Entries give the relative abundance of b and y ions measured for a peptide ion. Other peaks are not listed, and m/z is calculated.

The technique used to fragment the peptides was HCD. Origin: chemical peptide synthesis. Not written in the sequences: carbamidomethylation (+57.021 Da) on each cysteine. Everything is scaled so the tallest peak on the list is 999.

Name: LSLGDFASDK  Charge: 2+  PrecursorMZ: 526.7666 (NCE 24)
[147.113,15] (y1)
[201.123,555] (b2)
[262.140,17] (y2)
[314.207,21] (b3)
[349.172,43] (y3)
[371.229,21] (b4)
[420.209,41] (y4)
[426.709,339] (y8++)
[470.225,60] (y9++)
[486.256,22] (b5)
[567.277,91] (y5)
[633.324,6] (b6)
[682.304,113] (y6)
[704.361,8] (b7)
[739.326,819] (y7)
[852.410,999] (y8)
[906.420,9] (b9)
[939.442,613] (y9)

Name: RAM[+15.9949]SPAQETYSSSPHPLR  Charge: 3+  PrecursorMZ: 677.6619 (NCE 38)
[175.119,340] (y1)
[231.610,31] (b4++)
[261.661,97] (y4++)
[280.136,148] (b5++)
[288.203,47] (y2)
[310.187,79] (y5++)
[315.655,170] (b6++)
[353.703,35] (y6++)
[375.181,140] (b3)
[379.684,95] (b7++)
[385.256,781] (y3)
[397.219,30] (y7++)
[440.735,29] (y8++)
[444.206,250] (b8++)
[462.213,473] (b4)
[494.729,75] (b9++)
[522.315,138] (y4)
[619.367,761] (y5)
[630.303,806] (b6)
[706.399,278] (y6)
[758.361,441] (b7)
[793.432,521] (y7)
[880.464,999] (y8)
[887.404,305] (b8)
[988.452,181] (b9)
[1043.527,521] (y9)
[1144.575,223] (y10)
[1151.515,33] (b10)
[1273.617,110] (y11)

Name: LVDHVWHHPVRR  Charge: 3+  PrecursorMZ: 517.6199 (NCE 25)
[175.119,104] (y1)
[213.160,137] (b2)
[233.126,14] (b4++)
[264.174,65] (y4++)
[328.187,36] (b3)
[332.704,107] (y5++)
[401.233,33] (y6++)
[444.230,27] (b7++)
[465.246,39] (b4)
[494.273,172] (y7++)
[512.759,82] (b8++)
[527.341,194] (y4)
[543.807,220] (y8++)
[564.314,55] (b5)
[612.336,217] (y9++)
[669.850,999] (y10++)
[688.870,85] (b11++)
[719.384,120] (y11++)
[887.452,119] (b7)

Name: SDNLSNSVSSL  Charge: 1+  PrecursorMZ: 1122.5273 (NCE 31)
[203.066,105] (b2)
[306.166,75] (y3)
[317.109,999] (b3)
[430.193,722] (b4)
[517.225,517] (b5)
[631.268,175] (b6)
[693.341,61] (y7)
[718.300,449] (b7)
[817.369,161] (b8)

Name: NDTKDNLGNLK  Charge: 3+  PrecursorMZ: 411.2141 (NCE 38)
[147.113,450] (y1)
[230.077,78] (b2)
[260.197,300] (y2)
[374.240,76] (y3)
[431.261,999] (y4)
[544.345,79] (y5)
[658.388,49] (y6)
[773.415,177] (y7)

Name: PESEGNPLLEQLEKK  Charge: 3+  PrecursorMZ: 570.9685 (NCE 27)
[147.113,159] (y1)
[227.103,258] (b2)
[275.208,189] (y2)
[314.135,56] (b3)
[444.263,51] (y7++)
[549.332,197] (y9++)
[614.242,687] (b6)
[634.864,84] (y11++)
[699.385,87] (y12++)
[742.901,999] (y13++)
[774.436,354] (y6)
[807.423,389] (y14++)
[824.378,151] (b8)
[887.520,478] (y7)
[1097.656,77] (y9)

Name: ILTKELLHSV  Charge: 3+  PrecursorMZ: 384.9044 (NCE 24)
[118.086,10] (y1)
[205.118,72] (y2)
[227.175,78] (b2)
[228.134,2] (y4++)
[228.663,2] (b4++)
[284.676,5] (y5++)
[293.184,6] (b5++)
[328.223,3] (b3)
[342.177,72] (y3)
[349.726,2] (b6++)
[413.245,124] (y7++)
[455.261,105] (y4)
[456.318,3] (b4)
[463.769,699] (y8++)
[474.797,14] (b8++)
[518.313,15] (b9++)
[520.311,999] (y9++)
[568.345,51] (y5)
[585.361,31] (b5)
[697.388,146] (y6)
[811.529,7] (b7)
[825.483,53] (y7)
[926.531,16] (y8)

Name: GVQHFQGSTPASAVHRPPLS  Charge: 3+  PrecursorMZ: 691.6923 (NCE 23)
[110.071,92] (immonium H)
[157.097,101] (b2)
[219.134,68] (y2)
[285.156,75] (b3)
[353.703,384] (y6++)
[403.238,144] (y7++)
[413.239,532] (y4)
[422.215,234] (b4)
[438.756,97] (y8++)
[471.725,67] (b9++)
[482.272,168] (y9++)
[555.770,86] (b11++)
[566.317,997] (y11++)
[569.283,299] (b5)
[569.341,332] (y5)
[599.286,105] (b12++)
[616.841,92] (y12++)
[634.805,220] (b13++)
[684.339,111] (b14++)
[688.868,397] (y14++)
[697.342,161] (b6)
[706.399,999] (y6)
[752.897,411] (y15++)
[805.468,382] (y7)
[826.431,622] (y16++)
[830.919,524] (b16++)
[841.395,49] (b8)
[876.505,186] (y8)
[894.961,409] (y17++)
[942.443,309] (b9)
[958.990,50] (y18++)
[963.537,204] (y9)
[1034.574,56] (y10)
[1110.533,59] (b11)
[1131.627,131] (y11)
[1268.602,98] (b13)
[1367.670,110] (b14)

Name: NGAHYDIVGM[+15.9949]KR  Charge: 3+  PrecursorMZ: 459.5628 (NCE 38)
[175.119,999] (y1)
[303.214,115] (y2)
[303.673,85] (y5++)
[380.168,88] (b4)
[507.271,535] (y4)
[606.339,185] (y5)
[658.258,318] (b6)
[771.342,104] (b7)
[834.450,79] (y7)

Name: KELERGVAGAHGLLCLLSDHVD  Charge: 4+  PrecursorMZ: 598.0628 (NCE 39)
[134.045,246] (y1)
[233.113,105] (y2)
[370.172,368] (y3)
[383.544,582] (b11+++)
[402.551,701] (b12+++)
[440.246,207] (b13+++)
[470.764,82] (b9++)
[477.940,168] (b14+++)
[485.199,105] (y4)
[506.283,618] (b10++)
[531.284,158] (b15+++)
[572.231,399] (y5)
[574.812,254] (b11++)
[603.323,999] (b12++)
[659.865,532] (b13++)
[685.315,324] (y6)
[716.407,339] (b14++)
[796.422,214] (b15++)
[798.399,189] (y7)
[852.964,110] (b16++)
[958.430,141] (y8)
[1011.558,157] (b10)

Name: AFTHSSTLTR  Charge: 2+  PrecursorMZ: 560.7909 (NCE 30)
[175.119,199] (y1)
[219.113,276] (b2)
[320.160,38] (b3)
[366.669,54] (b7++)
[401.214,728] (y7++)
[451.738,624] (y8++)
[457.219,53] (b4)
[525.272,186] (y9++)
[544.251,48] (b5)
[577.330,292] (y5)
[631.283,150] (b6)
[664.362,999] (y6)
[801.421,381] (y7)
[902.469,417] (y8)

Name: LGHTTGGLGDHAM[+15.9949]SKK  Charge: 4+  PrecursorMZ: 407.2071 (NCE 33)
[147.113,549] (y1)
[171.113,74] (b2)
[308.172,248] (b3)
[359.189,524] (y6++)
[409.219,106] (b4)
[416.703,135] (y7++)
[445.213,999] (y8++)
[501.755,222] (y9++)
[509.275,142] (y4)
[530.266,131] (y10++)
[558.777,361] (y11++)
[559.273,196] (b12++)
[580.312,327] (y5)
[609.301,151] (y12++)
[624.310,441] (b7)
[659.825,157] (y13++)
[717.371,140] (y6)
[889.420,96] (y8)